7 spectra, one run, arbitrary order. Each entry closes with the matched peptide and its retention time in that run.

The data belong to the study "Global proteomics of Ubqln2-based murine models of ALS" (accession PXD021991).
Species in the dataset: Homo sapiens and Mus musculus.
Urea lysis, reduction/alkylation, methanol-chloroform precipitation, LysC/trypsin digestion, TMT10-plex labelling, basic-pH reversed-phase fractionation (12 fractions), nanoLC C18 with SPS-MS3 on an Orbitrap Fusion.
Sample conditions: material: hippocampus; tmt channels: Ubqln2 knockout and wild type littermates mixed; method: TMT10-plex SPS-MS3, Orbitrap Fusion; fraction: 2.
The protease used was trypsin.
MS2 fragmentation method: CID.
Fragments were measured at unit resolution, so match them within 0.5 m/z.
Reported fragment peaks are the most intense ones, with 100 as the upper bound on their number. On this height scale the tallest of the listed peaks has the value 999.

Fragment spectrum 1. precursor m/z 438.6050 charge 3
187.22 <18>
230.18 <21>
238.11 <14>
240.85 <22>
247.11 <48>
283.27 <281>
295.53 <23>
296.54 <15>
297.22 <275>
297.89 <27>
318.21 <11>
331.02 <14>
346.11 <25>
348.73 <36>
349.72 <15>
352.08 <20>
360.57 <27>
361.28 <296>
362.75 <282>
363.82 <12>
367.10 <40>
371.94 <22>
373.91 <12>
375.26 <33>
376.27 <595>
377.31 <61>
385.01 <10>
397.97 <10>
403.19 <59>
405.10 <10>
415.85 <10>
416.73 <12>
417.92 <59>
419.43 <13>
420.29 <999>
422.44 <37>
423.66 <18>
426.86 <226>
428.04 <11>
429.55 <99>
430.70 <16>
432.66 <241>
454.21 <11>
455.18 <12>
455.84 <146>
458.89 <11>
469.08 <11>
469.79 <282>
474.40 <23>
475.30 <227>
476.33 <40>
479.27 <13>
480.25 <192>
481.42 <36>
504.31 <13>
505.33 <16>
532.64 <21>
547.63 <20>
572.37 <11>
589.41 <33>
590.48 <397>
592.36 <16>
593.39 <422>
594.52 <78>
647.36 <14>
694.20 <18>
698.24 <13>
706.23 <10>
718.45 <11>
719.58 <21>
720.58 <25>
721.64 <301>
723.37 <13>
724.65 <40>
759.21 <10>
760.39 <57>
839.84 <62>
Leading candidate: [TMT6plex]-HLIMDVK[TMT6plex]
Match probability: 99%
Alternatives: none
Fragment annotation: 376.27 is y1, 475.30 is y2, 590.48 is y3, 721.64 is y4, 361.28 is y4++, 417.92 is y5++, 474.40 is y6++, 367.10 is b1, 480.25 is b2, 240.85 is b2++, 593.39 is b3, 297.22 is b3++, 362.75 is b4++, 420.29 is b5++, 469.79 is b6++, 432.66 is parent-H2O+++, 377.31 is y1 13C, 476.33 is y2 13C, 481.42 is b2 13C, 594.52 is b3 13C
tR = 52.9 min

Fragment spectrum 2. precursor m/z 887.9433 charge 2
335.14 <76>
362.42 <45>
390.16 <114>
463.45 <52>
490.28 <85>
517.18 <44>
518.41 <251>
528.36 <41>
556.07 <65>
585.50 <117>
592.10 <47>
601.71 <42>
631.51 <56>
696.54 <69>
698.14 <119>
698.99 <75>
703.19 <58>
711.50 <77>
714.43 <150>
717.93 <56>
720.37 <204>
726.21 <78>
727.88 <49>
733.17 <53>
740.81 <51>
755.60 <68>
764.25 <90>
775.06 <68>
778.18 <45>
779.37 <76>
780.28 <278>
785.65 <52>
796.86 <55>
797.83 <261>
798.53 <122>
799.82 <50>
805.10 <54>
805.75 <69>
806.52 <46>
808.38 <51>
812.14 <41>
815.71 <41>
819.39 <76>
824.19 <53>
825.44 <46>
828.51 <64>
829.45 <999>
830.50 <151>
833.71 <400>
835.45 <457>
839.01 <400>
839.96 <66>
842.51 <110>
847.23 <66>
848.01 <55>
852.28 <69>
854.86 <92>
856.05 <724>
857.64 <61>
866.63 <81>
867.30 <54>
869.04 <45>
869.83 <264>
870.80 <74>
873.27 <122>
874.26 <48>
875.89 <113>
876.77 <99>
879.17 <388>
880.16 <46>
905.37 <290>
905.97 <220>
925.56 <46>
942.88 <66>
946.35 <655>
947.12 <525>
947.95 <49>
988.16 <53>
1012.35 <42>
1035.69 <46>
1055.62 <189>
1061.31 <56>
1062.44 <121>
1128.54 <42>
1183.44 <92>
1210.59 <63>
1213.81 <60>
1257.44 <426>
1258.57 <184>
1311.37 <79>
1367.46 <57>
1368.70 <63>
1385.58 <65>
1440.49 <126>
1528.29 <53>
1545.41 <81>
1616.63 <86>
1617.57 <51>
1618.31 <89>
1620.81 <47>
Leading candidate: [TMT6plex]-C[Carbamidomethyl]QPVDLLGAQEC[Carbamidomethyl]R
Match probability: 99%
Alternatives: none
Fragment annotation: 335.14 is y2, 720.37 is y6, 833.71 is y7, 946.35 is y8, 1257.44 is y11, 390.16 is b1, 518.41 is b2, 714.43 is b4, 829.45 is b5, 1055.62 is b7, 1183.44 is b9, 1368.70 is y12-NH3, 696.54 is b4-H2O, 925.56 is b6-NH3, 490.28 is a2, 879.17 is parent-H2O++, 830.50 is b5 13C, 1258.57 is y11 13C
tR = 58.3 min

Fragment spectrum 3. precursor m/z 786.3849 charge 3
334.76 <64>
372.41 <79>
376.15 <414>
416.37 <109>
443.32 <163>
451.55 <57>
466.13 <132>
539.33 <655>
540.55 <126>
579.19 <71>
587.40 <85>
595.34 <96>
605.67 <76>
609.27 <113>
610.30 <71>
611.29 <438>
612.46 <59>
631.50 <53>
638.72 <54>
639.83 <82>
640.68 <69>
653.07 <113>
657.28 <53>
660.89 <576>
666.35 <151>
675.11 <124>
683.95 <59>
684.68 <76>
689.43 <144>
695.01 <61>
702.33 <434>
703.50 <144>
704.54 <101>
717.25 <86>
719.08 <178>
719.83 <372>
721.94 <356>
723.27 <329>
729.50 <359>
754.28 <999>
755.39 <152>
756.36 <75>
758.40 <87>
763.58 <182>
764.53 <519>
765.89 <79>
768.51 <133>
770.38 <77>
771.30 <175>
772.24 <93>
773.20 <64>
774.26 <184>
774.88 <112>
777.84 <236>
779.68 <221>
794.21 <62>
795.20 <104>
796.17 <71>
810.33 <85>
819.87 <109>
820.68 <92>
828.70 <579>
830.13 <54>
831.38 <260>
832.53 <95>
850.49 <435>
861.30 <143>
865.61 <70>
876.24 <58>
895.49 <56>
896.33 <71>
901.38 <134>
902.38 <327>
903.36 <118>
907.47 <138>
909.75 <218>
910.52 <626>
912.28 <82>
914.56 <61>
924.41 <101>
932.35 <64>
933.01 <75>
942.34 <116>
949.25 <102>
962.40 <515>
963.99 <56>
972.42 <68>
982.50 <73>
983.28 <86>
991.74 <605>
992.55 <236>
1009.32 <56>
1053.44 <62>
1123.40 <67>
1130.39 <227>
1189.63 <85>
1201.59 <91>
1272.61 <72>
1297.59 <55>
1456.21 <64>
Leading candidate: [TMT6plex]-IYEEMNNSSSAAEYYK[TMT6plex]
Match probability: 99%
Alternatives: none
Fragment annotation: 376.15 is y1, 539.33 is y2, 702.33 is y3, 831.38 is y4, 416.37 is y4++, 902.38 is y5, 675.11 is y10++, 895.49 is b5, 1009.32 is b6, 1123.40 is b7, 605.67 is b8++, 1297.59 is b9, 828.70 is b13++, 909.75 is b14++, 991.74 is b15++, 683.95 is b10-H2O++, 982.50 is b15-H2O++, 703.50 is y3 13C, 832.53 is y4 13C, 903.36 is y5 13C
tR = 73.4 min

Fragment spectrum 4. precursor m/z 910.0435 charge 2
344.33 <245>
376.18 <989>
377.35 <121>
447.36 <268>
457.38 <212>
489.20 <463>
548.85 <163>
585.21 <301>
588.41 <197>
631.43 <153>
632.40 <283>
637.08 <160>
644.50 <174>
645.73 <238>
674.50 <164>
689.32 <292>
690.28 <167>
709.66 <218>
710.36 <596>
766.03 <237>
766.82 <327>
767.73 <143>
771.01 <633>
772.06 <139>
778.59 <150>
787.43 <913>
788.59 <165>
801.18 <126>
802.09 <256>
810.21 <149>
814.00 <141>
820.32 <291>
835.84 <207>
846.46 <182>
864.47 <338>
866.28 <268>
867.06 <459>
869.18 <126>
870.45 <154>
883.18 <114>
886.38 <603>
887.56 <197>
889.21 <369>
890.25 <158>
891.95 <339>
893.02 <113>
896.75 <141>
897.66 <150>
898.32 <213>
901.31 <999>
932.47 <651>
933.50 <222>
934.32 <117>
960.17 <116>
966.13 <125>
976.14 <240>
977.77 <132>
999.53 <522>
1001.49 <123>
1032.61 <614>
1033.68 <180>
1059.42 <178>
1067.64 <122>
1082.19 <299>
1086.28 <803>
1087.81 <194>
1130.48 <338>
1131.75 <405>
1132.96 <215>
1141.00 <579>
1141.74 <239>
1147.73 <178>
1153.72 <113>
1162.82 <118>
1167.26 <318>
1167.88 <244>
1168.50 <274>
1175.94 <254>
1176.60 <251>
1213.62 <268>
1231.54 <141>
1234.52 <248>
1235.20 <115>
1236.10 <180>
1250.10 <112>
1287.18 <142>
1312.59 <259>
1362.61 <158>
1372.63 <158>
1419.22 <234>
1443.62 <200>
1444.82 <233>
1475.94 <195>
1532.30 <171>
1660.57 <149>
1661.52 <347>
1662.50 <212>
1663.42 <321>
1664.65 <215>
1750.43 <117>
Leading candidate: [TMT6plex]-NLQSDVLMTVIK[TMT6plex]
Match probability: 99%
Alternatives: none
Fragment annotation: 376.18 is y1, 489.20 is y2, 588.41 is y3, 689.32 is y4, 820.32 is y5, 1032.61 is y7, 1147.73 is y8, 1234.52 is y9, 1362.61 is y10, 1475.94 is y11, 344.33 is b1, 457.38 is b2, 585.21 is b3, 787.43 is b5, 886.38 is b6, 999.53 is b7, 1130.48 is b8, 1231.54 is b9, 1443.62 is b11, 1213.62 is b9-H2O, 1312.59 is b10-H2O, 901.31 is parent-H2O++, 377.35 is y1 13C, 690.28 is y4 13C, 788.59 is b5 13C, 887.56 is b6 13C, 1033.68 is y7 13C
tR = 128.5 min

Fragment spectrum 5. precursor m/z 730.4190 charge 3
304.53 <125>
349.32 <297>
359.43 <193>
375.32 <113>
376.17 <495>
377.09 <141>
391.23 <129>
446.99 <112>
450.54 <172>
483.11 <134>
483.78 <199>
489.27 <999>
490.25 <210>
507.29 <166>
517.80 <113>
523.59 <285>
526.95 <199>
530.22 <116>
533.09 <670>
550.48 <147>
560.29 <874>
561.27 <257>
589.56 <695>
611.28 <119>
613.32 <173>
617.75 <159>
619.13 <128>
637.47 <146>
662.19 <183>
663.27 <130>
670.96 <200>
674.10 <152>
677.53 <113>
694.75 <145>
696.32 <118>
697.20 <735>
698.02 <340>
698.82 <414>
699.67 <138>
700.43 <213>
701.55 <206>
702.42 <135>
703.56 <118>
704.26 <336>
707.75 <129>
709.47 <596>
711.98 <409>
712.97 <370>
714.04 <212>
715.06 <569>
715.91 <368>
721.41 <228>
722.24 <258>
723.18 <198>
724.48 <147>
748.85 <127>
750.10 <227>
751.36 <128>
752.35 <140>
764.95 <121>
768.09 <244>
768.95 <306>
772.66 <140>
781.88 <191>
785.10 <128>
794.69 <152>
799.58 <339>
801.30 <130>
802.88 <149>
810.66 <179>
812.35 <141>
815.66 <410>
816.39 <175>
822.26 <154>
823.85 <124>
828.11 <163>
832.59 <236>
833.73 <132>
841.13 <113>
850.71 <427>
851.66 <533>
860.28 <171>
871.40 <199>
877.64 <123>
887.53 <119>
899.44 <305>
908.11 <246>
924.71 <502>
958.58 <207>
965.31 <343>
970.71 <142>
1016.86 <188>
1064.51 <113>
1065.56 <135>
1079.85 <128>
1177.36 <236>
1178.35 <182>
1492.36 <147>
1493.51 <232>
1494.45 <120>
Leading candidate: [TMT6plex]-IYSGEGEVLLMAHALK[TMT6plex]
Match probability: 99%
Alternatives: none
Fragment annotation: 376.17 is y1, 489.27 is y2, 560.29 is y3, 349.32 is y4++, 899.44 is y6, 613.32 is y9++, 677.53 is y10++, 965.31 is b7, 1064.51 is b8, 589.56 is b9++, 815.66 is b13++, 850.71 is b14++, 533.09 is y13+++ or b8++, 751.36 is y5-NH3 or a5, 724.48 is parent-H2O+++, 377.09 is y1 13C, 490.25 is y2 13C, 561.27 is y3 13C
tR = 135.2 min

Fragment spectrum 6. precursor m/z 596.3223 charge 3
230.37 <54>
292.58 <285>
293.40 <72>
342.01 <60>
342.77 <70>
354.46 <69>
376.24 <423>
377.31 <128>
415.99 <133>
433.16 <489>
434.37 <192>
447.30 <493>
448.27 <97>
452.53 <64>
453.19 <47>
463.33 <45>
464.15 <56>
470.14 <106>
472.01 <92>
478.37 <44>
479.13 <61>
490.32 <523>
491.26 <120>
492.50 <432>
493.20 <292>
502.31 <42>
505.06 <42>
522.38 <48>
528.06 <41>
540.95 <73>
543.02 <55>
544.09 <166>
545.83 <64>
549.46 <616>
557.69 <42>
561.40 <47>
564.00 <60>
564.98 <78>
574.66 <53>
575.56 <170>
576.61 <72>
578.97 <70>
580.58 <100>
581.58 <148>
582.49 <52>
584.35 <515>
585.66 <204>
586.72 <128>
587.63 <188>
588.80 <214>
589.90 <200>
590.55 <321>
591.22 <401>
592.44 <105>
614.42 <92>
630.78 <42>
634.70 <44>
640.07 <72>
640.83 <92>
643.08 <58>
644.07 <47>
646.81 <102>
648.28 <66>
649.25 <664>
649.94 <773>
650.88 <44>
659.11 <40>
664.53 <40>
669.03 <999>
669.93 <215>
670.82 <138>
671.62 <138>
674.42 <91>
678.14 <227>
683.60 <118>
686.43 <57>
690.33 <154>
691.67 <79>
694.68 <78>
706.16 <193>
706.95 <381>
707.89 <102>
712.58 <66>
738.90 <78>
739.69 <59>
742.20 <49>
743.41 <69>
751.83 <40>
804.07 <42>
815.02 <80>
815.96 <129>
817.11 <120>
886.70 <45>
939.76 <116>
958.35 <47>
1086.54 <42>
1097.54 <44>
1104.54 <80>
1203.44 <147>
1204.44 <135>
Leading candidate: [TMT6plex]-FDNTYSFVHAK[TMT6plex]
Match probability: 99%
Alternatives: none
Fragment annotation: 376.24 is y1, 447.30 is y2, 584.35 is y3, 415.99 is y5++, 540.95 is y7++, 591.22 is y8++, 648.28 is y9++, 1104.54 is b7, 1203.44 is b8, 690.33 is b4-NH3, 1086.54 is b7-H2O, 706.16 is y10++ or b10++, 590.55 is parent-H2O+++, 448.27 is y2 13C, 1204.44 is b8 13C
tR = 70.9 min

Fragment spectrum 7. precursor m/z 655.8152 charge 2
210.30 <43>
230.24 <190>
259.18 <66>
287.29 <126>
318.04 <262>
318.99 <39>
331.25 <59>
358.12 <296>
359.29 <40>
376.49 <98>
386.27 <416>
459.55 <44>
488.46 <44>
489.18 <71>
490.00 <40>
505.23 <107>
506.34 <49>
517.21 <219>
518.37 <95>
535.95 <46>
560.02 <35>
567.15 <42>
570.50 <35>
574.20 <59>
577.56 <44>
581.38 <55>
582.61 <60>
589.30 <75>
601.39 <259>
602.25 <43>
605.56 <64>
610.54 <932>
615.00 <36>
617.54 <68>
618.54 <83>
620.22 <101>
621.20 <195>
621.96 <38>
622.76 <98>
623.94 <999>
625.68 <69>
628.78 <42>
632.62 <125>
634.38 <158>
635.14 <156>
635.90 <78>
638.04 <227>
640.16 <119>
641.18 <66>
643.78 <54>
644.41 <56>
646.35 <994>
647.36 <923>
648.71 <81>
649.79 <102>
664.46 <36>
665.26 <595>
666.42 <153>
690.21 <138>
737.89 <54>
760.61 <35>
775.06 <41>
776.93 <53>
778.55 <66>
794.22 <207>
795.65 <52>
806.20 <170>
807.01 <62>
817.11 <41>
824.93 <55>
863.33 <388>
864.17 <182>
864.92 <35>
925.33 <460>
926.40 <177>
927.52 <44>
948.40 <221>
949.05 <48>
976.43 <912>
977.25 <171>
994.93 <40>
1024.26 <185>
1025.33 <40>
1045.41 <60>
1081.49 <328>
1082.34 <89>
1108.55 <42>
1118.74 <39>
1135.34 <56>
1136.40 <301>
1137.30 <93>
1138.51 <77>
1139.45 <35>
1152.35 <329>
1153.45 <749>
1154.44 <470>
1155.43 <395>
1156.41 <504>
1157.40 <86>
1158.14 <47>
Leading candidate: [TMT6plex]-GVMEC[Carbamidomethyl]GIC[Carbamidomethyl]R
Match probability: 99%
Alternatives: none
Fragment annotation: 505.23 is y4, 665.26 is y5, 794.22 is y6, 925.33 is y7, 1024.26 is y8, 287.29 is b1, 386.27 is b2, 517.21 is b3, 646.35 is b4, 806.20 is b5, 863.33 is b6, 976.43 is b7, 1136.40 is b8, 318.04 is y2-NH3, 259.18 is a1, 358.12 is a2, 489.18 is a3, 948.40 is a7, 506.34 is y4 13C, 518.37 is b3 13C, 666.42 is y5 13C, 807.01 is b5 13C, 864.17 is b6 13C, 926.40 is y7 13C, 977.25 is b7 13C, 1025.33 is y8 13C, 1137.30 is b8 13C
tR = 24.4 min